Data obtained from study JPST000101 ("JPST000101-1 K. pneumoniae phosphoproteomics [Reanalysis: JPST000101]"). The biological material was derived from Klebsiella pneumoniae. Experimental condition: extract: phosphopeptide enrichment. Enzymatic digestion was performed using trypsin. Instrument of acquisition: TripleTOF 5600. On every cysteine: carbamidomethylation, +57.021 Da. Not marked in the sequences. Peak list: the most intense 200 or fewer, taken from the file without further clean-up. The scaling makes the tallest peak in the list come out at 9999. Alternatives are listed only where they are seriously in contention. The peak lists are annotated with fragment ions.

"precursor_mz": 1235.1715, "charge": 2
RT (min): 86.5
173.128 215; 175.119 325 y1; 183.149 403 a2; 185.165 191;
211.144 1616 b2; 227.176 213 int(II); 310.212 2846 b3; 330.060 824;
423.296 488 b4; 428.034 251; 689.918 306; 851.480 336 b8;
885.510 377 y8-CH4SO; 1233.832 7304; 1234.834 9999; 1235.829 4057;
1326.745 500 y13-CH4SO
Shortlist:
#1 PLVIIAEDVEGEALATLVVNTM[+15.9949]R (tentative)
Neutral mass: 2468.328 Da